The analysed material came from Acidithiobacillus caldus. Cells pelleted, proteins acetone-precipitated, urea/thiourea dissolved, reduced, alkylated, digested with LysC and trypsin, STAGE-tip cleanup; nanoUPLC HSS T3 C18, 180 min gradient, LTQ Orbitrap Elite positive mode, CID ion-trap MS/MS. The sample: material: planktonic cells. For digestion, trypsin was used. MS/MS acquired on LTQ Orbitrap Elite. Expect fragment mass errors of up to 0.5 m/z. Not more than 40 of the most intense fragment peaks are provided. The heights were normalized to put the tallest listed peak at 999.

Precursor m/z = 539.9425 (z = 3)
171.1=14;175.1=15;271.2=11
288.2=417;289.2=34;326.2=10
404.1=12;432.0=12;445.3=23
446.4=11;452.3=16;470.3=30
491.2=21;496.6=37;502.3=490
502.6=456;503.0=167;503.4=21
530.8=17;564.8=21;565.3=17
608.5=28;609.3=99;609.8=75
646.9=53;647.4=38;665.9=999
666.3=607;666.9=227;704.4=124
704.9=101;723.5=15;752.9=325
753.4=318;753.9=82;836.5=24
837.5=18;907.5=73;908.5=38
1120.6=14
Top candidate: IPDFNTRHFSDIR
Posterior probability: 99%
Other candidates: none close
Formula: C72H108N22O21 | Monoisotopic mass: 1616.8059 Da | Precursor mass error: -0.2 ppm | Cleavages seen: 6 of 12 | Protein: DUF302 domain-containing protein (BAE27_09460, A0A1E7YLV3) | Location: 72-84 | Taxon: Acidithiobacillus caldus | Observed mass: 1616.806 Da
Explained peaks:
| m/z | ion |
|---|---|
| 288.2 | y2 |
| 646.9 | y10^2 |
| 704.4 | y11^2 |
| 752.9 | y12^2 |
| 502.3 | y12^3 |
| 326.2 | b3 |
| 491.2 | b8^2 |
| 608.5 | b10^2 |
| 665.9 | b11^2 |
| 445.3 | a4 |